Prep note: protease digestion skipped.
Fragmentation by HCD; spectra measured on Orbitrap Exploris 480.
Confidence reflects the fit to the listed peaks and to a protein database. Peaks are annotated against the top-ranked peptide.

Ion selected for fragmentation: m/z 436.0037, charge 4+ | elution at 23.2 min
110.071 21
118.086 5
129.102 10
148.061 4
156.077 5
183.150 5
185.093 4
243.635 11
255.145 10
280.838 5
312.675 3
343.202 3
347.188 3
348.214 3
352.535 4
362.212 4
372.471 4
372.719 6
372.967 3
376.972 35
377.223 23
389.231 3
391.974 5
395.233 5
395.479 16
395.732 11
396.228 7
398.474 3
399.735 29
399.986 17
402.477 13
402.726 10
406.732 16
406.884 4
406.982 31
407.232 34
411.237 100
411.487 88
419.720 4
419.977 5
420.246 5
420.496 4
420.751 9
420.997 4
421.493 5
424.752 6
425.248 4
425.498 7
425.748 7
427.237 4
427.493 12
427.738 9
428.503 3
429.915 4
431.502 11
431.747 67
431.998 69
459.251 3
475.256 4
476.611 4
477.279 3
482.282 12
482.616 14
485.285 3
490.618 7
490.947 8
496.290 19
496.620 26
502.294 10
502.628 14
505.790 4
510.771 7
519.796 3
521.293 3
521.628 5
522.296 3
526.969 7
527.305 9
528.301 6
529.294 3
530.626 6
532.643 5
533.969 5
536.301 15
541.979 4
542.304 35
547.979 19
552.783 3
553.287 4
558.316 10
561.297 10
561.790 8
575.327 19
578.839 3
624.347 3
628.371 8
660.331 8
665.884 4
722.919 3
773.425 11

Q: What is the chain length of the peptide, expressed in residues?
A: Residue count: 13.

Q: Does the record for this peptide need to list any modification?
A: Yes; acetylation on the N-terminus.

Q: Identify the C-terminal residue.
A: Valine [V].

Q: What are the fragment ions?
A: Imm-H (110.071); y1 (118.086); b3^2+ (243.635); y2 (255.145); b6^3+ (280.838); b8^3+ (352.535); b9^3+ (395.233); b6^2+ (420.751); precursor-H2O^4+ (431.502); precursor-NH3^4+ (431.747); precursor-NH3^4+ iso1 (431.998); b11^3+ (496.290); b11^3+ iso1 (496.620); b8^2+ (528.301); b12^3+ (541.979); y4 (558.316); y9^2+ (578.839); y10^2+ (628.371); b10^2+ (665.884)

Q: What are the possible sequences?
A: [+42.0106]-MRRVVRQSKFRHV
Reliability: 0.99